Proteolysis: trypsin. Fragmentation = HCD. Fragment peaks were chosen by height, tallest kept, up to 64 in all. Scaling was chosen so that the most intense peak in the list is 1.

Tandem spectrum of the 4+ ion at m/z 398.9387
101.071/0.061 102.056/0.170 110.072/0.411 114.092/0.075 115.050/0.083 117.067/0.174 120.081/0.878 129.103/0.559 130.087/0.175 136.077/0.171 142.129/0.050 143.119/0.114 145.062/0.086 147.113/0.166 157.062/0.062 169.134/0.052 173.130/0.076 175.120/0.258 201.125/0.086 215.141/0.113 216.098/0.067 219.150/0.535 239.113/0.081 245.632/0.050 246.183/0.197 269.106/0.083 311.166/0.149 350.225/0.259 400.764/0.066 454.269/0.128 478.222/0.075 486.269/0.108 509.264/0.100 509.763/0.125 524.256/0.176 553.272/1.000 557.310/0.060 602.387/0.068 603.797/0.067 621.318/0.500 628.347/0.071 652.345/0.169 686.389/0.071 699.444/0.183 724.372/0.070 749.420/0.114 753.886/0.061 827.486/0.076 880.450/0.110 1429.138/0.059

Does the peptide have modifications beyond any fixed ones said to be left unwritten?
No reportable modification.

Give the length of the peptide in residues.
13 amino acid residues.

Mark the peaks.
| m/z | ion |
|---|---|
| 175.120 | y1 +R |
| 524.256 | y3 +WY |
| 621.318 | y4 +P |
| 311.166 | y4^2+ |
| 749.420 | y5 +K |
| 880.450 | y6 +M |
| 509.264 | y7^2+ +H |
| 145.062 | b2 +GS |
| 117.067 | a2 |
| 102.056 | immonium E |
| 110.072 | immonium H |
| 136.077 | immonium Y |
| 509.763 | y7^2+ isotope |

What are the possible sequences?
#1 GSNESTHMKPWYR, 0.99

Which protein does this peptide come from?
Inner membrane assembly complex subunit 17 (INA17, Q02888), residues 166 to 178.

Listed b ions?
b2.

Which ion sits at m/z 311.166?
The peak at m/z 311.166 comes from y4^2+, that is, the last 4 residues (PWYR), charge 2+.